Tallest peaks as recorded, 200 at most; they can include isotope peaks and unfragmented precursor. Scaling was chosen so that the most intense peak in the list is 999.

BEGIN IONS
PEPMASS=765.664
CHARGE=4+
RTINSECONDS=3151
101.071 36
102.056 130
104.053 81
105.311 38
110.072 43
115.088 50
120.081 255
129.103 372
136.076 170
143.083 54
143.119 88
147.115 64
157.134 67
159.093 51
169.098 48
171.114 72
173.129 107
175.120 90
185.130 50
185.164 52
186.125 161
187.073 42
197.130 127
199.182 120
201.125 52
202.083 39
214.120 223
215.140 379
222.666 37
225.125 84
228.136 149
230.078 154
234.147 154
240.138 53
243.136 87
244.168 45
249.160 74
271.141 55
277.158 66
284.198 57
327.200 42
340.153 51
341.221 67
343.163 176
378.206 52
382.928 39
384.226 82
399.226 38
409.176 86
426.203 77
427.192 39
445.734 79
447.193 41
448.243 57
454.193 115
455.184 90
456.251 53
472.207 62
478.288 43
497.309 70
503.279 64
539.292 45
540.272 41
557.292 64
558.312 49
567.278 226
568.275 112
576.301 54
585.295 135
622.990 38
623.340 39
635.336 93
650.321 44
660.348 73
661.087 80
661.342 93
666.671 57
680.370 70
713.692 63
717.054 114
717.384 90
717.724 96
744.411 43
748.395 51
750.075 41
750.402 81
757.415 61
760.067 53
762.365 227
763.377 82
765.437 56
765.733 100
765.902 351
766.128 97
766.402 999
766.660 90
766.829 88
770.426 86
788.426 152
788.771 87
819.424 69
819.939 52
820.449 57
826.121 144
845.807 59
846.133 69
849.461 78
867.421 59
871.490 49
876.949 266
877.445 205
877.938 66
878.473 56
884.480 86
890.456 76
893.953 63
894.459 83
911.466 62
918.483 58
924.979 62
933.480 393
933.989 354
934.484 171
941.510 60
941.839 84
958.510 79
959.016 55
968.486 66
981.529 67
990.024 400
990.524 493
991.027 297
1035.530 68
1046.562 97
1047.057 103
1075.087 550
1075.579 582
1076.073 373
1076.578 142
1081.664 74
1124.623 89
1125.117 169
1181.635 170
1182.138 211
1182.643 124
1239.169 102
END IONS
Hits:
1. ELDNLINVGIIIDDYKDLLKGEGAVDSK	confident, 99%
PTMs: none
Chemical formula: C135H223N33O47
Theoretical neutral mass: 3058.6074 Da
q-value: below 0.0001
Organism: Methanococcus maripaludis
Ions assigned: [(102.056, "a1"), (129.103, "y1-H2O"), (136.076, "Y immonium"), (143.119, "int(GI-CO)"), (147.115, "y1"), (171.114, "int(GI)"), (186.125, "int(KG)"), (187.073, "int(GE)"), (202.083, "int(DN-CO)"), (214.120, "int(NV)"), (215.140, "a2"), (225.125, "b2-H2O"), (228.136, "int(NL)"), (230.078, "int(DN)"), (234.147, "y2"), (243.136, "b2"), (271.141, "int(NVG)"), (284.198, "int(GII)"), (340.153, "b3-H2O"), (341.221, "int(NLI)"), (343.163, "int(LDN)"), (384.226, "int(INVG)"), (445.734, "y9^2"), (448.243, "y4"), (454.193, "b4-H2O"), (455.184, "b4-NH3"), (472.207, "b4"), (557.292, "a5"), (567.278, "b5-H2O"), (576.301, "y6"), (585.295, "b5"), (660.348, "y18^3"), (680.370, "y13^2"), (717.054, "y20^3"), (717.384, "y20^3 iso1"), (717.724, "y20^3 iso2"), (750.075, "y21^3"), (762.365, "y8"), (819.424, "y15^2"), (876.949, "y16^2"), (877.445, "y16^2 iso1"), (877.938, "y16^2 iso2"), (890.456, "y9"), (894.459, "b8-NH3"), (911.466, "b8"), (924.979, "y17-NH3^2"), (933.480, "y17^2"), (933.989, "y17^2 iso1"), (934.484, "y17^2 iso2"), (968.486, "b9"), (981.529, "y18-NH3^2"), (990.024, "y18^2"), (990.524, "y18^2 iso1"), (991.027, "y18^2 iso2"), (1046.562, "y19^2"), (1047.057, "y19^2 iso1"), (1075.087, "y20^2"), (1124.623, "y21^2"), (1125.117, "y21^2 iso1"), (1181.635, "y22^2"), (1182.138, "y22^2 iso1"), (1182.643, "y22^2 iso2")]

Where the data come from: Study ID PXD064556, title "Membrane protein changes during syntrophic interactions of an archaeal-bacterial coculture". The study's record names Nitratidesulfovibrio vulgaris str. Hildenborough and Methanococcus maripaludis S2. Conditions of this sample: material: whole cells; medium: CCMA medium, anaerobic, 37 °C; time: stationary phase. The peptides result from digestion with trypsin. Instrument: Orbitrap Exploris 480; fragmentation: HCD.